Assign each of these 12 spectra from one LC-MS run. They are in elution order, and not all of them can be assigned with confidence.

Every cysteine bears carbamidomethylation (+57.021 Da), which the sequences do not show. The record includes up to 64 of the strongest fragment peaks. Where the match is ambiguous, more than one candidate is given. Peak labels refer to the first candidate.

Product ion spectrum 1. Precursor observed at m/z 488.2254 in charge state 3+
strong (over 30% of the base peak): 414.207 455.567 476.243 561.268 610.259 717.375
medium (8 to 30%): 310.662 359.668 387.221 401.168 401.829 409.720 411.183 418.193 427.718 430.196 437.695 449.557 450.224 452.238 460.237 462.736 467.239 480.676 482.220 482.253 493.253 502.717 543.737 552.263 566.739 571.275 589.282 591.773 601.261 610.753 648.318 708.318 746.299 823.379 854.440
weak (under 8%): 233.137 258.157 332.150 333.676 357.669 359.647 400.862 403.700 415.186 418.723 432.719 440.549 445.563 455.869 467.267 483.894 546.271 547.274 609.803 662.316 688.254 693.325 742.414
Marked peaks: 460.24 -> y4+, 589.28 -> y5+, 717.38 -> y6+, 854.44 -> y7+, 427.72 -> y7++, 476.24 -> y8++, 258.16 -> b2+, 746.30 -> b6+, 437.70 -> b7++, 566.74 -> b9++, 610.26 -> b10++, 571.28 -> y5-H2O+, 418.72 -> y7-H2O++, 467.24 -> y8-H2O++, 414.21 -> b4-H3PO4+, 648.32 -> b6-H3PO4+, 561.27 -> b10-H3PO4++, 601.26 -> b10-H2O++, 609.80 -> b11-H3PO4++, 455.57 -> p-H3PO4+++, 482.22 -> p-H2O+++
Leading candidate: RTSS[Phospho]PHKEESPK
Posterior probability: 0.60
Next best: RTS[Phospho]SPHKEESPK (confidence 0.35)
Protein's organism: Homo sapiens

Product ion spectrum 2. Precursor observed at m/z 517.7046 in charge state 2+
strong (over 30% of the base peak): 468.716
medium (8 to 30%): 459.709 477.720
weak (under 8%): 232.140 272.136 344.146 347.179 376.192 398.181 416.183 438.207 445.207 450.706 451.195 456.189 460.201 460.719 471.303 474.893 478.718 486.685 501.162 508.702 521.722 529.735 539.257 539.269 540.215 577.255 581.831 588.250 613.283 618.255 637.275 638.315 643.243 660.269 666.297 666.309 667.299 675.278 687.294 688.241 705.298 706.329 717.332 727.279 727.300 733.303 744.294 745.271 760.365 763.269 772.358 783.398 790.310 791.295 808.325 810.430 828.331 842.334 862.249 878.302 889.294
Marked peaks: 232.14 -> y2+, 376.19 -> y4+, 539.26 -> y5+, 763.27 -> y7+, 878.30 -> y8+, 272.14 -> b2+, 688.24 -> y6-H2O+, 745.27 -> y7-H2O+, 398.18 -> b4-H3PO4+, 618.26 -> b6-H3PO4+, 705.30 -> b7-H3PO4+, 468.72 -> p-H3PO4++, 508.70 -> p-H2O++
Leading candidate: RDGS[Phospho]YGSGR
Posterior probability: 0.98
Calculated mass: 1033.3978 Da | Cleavages seen: 5 of 8 | Protein's organism: Homo sapiens

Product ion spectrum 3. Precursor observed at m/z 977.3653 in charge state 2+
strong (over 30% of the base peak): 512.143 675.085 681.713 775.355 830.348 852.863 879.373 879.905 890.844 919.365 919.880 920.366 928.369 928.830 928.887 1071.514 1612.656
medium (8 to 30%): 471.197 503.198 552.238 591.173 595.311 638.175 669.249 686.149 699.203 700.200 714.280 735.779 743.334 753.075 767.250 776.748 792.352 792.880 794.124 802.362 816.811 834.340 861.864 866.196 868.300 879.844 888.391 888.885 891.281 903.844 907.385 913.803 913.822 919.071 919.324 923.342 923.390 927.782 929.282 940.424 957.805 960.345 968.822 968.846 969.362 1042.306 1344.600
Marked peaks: 1071.51 -> y11+, 1344.60 -> y14+, 1612.66 -> y16+, 512.14 -> b5-H3PO4+, 928.37 -> p-H3PO4++, 968.85 -> p-NH3++
Leading candidate: S[Phospho]SSS[Phospho]TGSEVGGQSTGSNHK
Posterior probability: 0.15
Next best: S[Phospho]SSST[Phospho]GSEVGGQSTGSNHK (confidence 0.15); S[Phospho]SS[Phospho]STGSEVGGQSTGSNHK (confidence 0.15); S[Phospho]S[Phospho]SSTGSEVGGQSTGSNHK (confidence 0.10)

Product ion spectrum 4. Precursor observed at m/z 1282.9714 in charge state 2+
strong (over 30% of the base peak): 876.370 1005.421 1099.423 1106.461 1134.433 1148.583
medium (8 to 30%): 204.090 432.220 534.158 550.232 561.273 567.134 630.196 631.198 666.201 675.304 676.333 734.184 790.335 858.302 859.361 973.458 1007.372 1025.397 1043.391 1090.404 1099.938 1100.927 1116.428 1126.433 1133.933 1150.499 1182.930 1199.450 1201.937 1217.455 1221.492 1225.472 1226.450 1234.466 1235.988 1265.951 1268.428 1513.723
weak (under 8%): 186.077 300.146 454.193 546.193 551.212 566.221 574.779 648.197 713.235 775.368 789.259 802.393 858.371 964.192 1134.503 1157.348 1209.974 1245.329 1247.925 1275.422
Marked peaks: 432.22 -> y3+, 561.27 -> y4+, 675.30 -> y5+, 876.37 -> y7+, 1005.42 -> y8+, 1106.46 -> y9+, 1221.49 -> y10+, 1007.37 -> y17++, 1099.42 -> y19++, 1182.93 -> y20++, 666.20 -> b6+, 858.37 -> y7-H2O+, 859.36 -> y7-NH3+, 1090.40 -> y19-H2O++, 1133.93 -> y20-H3PO4++, 454.19 -> b5-H3PO4+, 534.16 -> b5-H2O+, 648.20 -> b6-H2O+, 546.19 -> int. PSNSC
Leading candidate: EAS[Phospho]PSNSCQDSTDTESNNEEQR
Posterior probability: 0.90
Next best: EASPS[Phospho]NSCQDSTDTESNNEEQR (confidence 0.05)
Calculated mass: 2563.9242 Da | Cleavages seen: 11 of 21 | Protein's organism: Homo sapiens

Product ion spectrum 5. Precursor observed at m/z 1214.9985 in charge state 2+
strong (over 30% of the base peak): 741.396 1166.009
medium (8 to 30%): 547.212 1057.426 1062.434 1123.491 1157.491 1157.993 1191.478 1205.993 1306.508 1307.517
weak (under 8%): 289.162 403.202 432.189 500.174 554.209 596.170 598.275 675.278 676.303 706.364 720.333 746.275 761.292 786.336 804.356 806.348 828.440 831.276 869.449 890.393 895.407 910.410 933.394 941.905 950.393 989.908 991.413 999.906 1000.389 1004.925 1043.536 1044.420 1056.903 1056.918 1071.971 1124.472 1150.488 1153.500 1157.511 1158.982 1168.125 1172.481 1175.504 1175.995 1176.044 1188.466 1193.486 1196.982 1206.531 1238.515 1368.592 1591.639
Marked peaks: 289.16 -> y2+, 403.20 -> y3+, 741.40 -> y6+, 1123.49 -> y10+, 1238.52 -> y11+, 941.91 -> y16++, 1056.92 -> y18++, 432.19 -> b4+, 547.21 -> b5+, 804.36 -> b7+, 933.39 -> b8+, 1062.43 -> b9+, 1191.48 -> b10+, 1306.51 -> b11+, 761.29 -> b14++, 890.39 -> y7-H2O+, 675.28 -> y12-H2O++, 1071.97 -> y19-H3PO4++, 786.34 -> b7-H2O+, 1044.42 -> b9-H2O+, 1166.01 -> p-H3PO4++, 1205.99 -> p-H2O++, 1307.52 -> b11+ 13C
Leading candidate: GMKDDKEEEEDGTGS[Phospho]PQLNNR
Posterior probability: 0.85
Next best: GMKDDKEEEEDGT[Phospho]GSPQLNNR (confidence 0.15)
Calculated mass: 2427.9850 Da | Cleavages seen: 12 of 20 | Protein's organism: Homo sapiens

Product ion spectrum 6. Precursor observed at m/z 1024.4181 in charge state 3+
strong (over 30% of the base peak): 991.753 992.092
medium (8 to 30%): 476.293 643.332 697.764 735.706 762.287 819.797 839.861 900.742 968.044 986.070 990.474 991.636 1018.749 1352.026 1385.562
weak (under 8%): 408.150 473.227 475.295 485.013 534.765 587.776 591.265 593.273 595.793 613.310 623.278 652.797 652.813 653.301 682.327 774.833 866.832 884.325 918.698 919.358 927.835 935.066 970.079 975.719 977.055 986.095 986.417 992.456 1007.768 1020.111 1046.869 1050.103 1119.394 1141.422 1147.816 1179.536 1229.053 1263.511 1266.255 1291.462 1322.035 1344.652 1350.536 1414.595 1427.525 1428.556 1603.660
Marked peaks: 475.30 -> y4+, 697.76 -> y11++, 762.29 -> y12++, 819.80 -> y13++, 884.33 -> y14++, 927.84 -> y15++, 1385.56 -> y24++, 643.33 -> b7+, 652.81 -> b13++, 774.83 -> b15++, 1427.53 -> b25++, 991.75 -> p-H3PO4+++, 1018.75 -> p-NH3+++, 992.09 -> p-H3PO4+++ 13C
Leading candidate: GLMAGGRPEGQYSEDEDTDTDEY[Phospho]KEAK
Posterior probability: 0.35
Next best: GLMAGGRPEGQYSEDEDT[Phospho]DTDEYKEAK (confidence 0.25); GLMAGGRPEGQYSEDEDTDT[Phospho]DEYKEAK (confidence 0.25)
Protein's organism: Homo sapiens

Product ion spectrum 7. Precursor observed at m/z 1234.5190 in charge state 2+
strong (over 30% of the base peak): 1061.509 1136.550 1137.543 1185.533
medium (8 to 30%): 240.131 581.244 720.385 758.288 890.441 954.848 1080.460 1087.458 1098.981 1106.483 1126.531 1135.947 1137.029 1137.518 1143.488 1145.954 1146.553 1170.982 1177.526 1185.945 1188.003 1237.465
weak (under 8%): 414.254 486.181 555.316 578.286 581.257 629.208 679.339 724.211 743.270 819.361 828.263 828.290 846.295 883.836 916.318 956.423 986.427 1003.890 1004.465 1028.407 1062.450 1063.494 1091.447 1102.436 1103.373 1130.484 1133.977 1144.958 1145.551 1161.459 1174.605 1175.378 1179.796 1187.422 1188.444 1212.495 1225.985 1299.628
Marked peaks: 720.39 -> y7+, 1061.51 -> y10+, 1174.61 -> y11+, 414.25 -> b4+, 581.24 -> b5+, 1161.46 -> b20++, 240.13 -> b3-H2O+, 1102.44 -> b19-NH3++, 1185.53 -> p-H3PO4++, 486.18 -> int. PEDGS
Leading candidate: LSGRS[Phospho]CS[Phospho]EEKIPEDGSLNTTK
Posterior probability: 0.40
Next best: LS[Phospho]GRSCS[Phospho]EEKIPEDGSLNTTK (confidence 0.30); LS[Phospho]GRS[Phospho]CSEEKIPEDGSLNTTK (confidence 0.15)
Protein's organism: Homo sapiens

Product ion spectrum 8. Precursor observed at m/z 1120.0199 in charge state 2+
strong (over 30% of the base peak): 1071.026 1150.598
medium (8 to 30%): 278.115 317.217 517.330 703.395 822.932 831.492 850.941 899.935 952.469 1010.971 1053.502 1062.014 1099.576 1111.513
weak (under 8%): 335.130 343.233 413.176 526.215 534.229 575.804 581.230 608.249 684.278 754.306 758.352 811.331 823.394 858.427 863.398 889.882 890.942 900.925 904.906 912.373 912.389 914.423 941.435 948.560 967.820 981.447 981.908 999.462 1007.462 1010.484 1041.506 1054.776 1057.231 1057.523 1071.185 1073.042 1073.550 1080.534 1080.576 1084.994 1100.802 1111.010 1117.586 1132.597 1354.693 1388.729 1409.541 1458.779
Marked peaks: 317.22 -> y3+, 517.33 -> y5+, 703.40 -> y7+, 831.49 -> y8+, 899.94 -> y18++, 981.45 -> y19++, 278.12 -> b3+, 754.31 -> b8+, 811.33 -> b9+, 912.39 -> b10+, 1458.78 -> y15-H3PO4+, 850.94 -> y18-H3PO4++, 890.94 -> y18-H2O++, 608.25 -> b6-H2O+, 1007.46 -> b11-H2O+, 941.44 -> b20-H3PO4++, 981.91 -> b20-NH3++, 1071.03 -> p-H3PO4++, 1111.01 -> p-H2O++, 1111.51 -> p-NH3++
Leading candidate: GYGYGQGAGTLS[Phospho]TDKGESLGIK
Posterior probability: 0.60
Next best: GYGYGQGAGTLST[Phospho]DKGESLGIK (confidence 0.35)
Protein's organism: Homo sapiens

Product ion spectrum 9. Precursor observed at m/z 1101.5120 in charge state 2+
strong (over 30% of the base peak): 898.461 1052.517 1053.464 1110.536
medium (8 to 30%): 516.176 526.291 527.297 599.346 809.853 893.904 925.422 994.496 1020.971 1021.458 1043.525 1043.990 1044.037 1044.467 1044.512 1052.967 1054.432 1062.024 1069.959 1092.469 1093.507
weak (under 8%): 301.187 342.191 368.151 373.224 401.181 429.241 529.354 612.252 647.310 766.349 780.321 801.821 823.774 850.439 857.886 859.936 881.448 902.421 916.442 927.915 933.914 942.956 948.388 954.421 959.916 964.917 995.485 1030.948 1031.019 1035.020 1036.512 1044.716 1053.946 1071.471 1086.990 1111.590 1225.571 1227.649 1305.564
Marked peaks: 599.35 -> y5+, 898.46 -> y8+, 1110.54 -> y10+, 1225.57 -> y11+, 1092.47 -> b10+, 881.45 -> y8-NH3+, 995.49 -> y9-H2O+, 1093.51 -> y10-NH3+, 994.50 -> b10-H3PO4+, 1052.52 -> p-H3PO4++
Leading candidate: S[Phospho]STRPPSIADPDPSDLPVDR
Posterior probability: 0.20
Next best: SSTRPPS[Phospho]IADPDPSDLPVDR (confidence 0.20); SS[Phospho]TRPPSIADPDPSDLPVDR (confidence 0.10); SST[Phospho]RPPSIADPDPSDLPVDR (confidence 0.05)

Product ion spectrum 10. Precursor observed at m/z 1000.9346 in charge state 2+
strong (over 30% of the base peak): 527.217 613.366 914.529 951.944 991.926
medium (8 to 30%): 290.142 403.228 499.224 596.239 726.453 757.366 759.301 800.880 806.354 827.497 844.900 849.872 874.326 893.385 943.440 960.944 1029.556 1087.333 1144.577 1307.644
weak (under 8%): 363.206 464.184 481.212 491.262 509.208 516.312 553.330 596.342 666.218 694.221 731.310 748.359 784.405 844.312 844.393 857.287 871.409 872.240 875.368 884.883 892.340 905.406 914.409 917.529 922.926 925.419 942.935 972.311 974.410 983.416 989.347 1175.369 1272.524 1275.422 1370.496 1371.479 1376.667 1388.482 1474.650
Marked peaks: 290.14 -> y2+, 403.23 -> y3+, 516.31 -> y4+, 613.37 -> y5+, 726.45 -> y6+, 827.50 -> y7+, 914.53 -> y8+, 1029.56 -> y9+, 1144.58 -> y10+, 1307.64 -> y11+, 1474.65 -> y12+, 806.35 -> y13++, 849.87 -> y14++, 893.39 -> y15++, 527.22 -> b5+, 694.22 -> b6+, 857.29 -> b7+, 972.31 -> b8+, 1087.33 -> b9+, 1275.42 -> b11+, 1388.48 -> b12+, 596.34 -> y5-NH3+, 1376.67 -> y12-H3PO4+, 757.37 -> y13-H3PO4++, 800.88 -> y14-H3PO4++, 844.39 -> y15-H3PO4++, 884.88 -> y15-NH3++, 509.21 -> b5-H2O+, 596.24 -> b6-H3PO4+, 759.30 -> b7-H3PO4+, 874.33 -> b8-H3PO4+, 989.35 -> b9-H3PO4+, 1370.50 -> b12-H2O+, 1371.48 -> b12-NH3+, 499.22 -> a5+, 666.22 -> a6+, 951.94 -> p-H3PO4++, 991.93 -> p-H2O++
Leading candidate: SQSSHS[Phospho]YDDSTLPLIDR
Posterior probability: 0.99
Calculated mass: 1999.8524 Da | Cleavages seen: 14 of 16 | Protein's organism: Homo sapiens

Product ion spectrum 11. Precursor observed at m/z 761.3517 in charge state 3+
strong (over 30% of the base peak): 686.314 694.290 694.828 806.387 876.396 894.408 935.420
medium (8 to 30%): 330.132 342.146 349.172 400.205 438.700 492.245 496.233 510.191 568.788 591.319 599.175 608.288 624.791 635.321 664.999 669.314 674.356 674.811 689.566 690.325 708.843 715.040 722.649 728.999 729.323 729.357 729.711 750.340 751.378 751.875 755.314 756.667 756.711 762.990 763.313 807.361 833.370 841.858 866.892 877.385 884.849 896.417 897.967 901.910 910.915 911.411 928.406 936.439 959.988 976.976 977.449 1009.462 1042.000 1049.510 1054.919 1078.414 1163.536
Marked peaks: 349.17 -> y3+, 806.39 -> y7+, 935.42 -> y8+, 1163.54 -> y10+, 694.83 -> y12++, 751.38 -> y13++, 694.29 -> b5+, 894.41 -> b7+, 496.23 -> b8++, 910.92 -> b15++, 686.31 -> y12-NH3++, 763.31 -> b6-H2O+, 876.40 -> b7-H2O+, 877.39 -> b7-NH3+, 438.70 -> b7-H2O++, 568.79 -> b10-H3PO4++, 901.91 -> b15-H2O++, 751.88 -> y13++ 13C, 911.41 -> b15++ 13C
Leading candidate: RS[Phospho]QELSLPQDLEDTQLSDK
Posterior probability: 0.98
Calculated mass: 2281.0475 Da | Cleavages seen: 9 of 18 | Protein's organism: Homo sapiens

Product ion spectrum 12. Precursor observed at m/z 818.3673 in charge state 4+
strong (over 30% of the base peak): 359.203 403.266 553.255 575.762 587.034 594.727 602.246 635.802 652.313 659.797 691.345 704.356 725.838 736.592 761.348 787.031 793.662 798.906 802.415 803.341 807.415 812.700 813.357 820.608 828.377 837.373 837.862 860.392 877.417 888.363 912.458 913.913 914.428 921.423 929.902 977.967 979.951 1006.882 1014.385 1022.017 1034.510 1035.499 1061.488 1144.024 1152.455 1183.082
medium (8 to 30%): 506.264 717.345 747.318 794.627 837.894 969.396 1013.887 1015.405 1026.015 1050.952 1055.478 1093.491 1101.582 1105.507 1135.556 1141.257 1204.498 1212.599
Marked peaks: 359.20 -> y3+, 888.36 -> y7+, 602.25 -> y10++, 837.37 -> b14++, 921.42 -> b16++, 977.97 -> b17++, 652.31 -> b17+++, 1034.51 -> b18++, 877.42 -> y8-H3PO4+, 1105.51 -> y10-H3PO4+, 553.26 -> y10-H3PO4++, 828.38 -> b14-H2O++
Leading candidate: ENDEDDVHQRPLPQPALLPMSS[Phospho]NTFPSR
Posterior probability: 0.50
Next best: ENDEDDVHQRPLPQPALLPMSSNT[Phospho]FPSR (confidence 0.35)
Protein's organism: Homo sapiens

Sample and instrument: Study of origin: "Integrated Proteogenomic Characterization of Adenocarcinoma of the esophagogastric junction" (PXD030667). The analysed material came from Homo sapiens. Enzyme used for proteolysis: trypsin. MS used: autoflex.